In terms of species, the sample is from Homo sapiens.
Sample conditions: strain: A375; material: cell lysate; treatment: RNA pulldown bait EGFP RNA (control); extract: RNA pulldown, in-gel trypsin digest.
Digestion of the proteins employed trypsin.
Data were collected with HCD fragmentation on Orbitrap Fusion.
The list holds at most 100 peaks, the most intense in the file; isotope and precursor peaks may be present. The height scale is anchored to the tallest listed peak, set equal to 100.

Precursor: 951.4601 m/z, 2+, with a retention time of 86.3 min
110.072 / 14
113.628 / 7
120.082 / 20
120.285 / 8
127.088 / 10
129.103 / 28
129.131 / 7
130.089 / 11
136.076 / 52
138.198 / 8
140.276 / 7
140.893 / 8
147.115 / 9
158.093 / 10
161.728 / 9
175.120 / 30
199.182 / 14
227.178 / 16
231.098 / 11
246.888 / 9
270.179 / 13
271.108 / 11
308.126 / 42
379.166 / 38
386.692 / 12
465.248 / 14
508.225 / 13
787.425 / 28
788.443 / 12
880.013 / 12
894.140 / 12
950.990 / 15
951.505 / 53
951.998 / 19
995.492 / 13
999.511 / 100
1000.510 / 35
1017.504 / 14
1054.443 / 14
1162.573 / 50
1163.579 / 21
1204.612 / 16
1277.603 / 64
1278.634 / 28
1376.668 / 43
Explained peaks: 175.120 (y1+ +R), 787.425 (y6+), 999.511 (y8+ +PD), 1162.573 (y9+ +Y), 1277.603 (y10+ +D), 1376.668 (y11+ +V), 308.126 (b3+ +SGY), 379.166 (b4+ +A), 158.093 (y1-NH3+), 508.225 (b5-H2O+), 120.082 (Imm-F), 136.076 (Imm-Y), 1000.510 (y8+ isotope), 1163.579 (y9+ isotope)
Best match: SGYAFVDYPDQNWAIR
Match probability: 90%
Next best: none
Mods: none; Formula: C88H120N22O26; Calculated monoisotopic mass: 1900.8744 Da; Error: +16.4 ppm; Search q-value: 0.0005; Observed mass: 1900.906 Da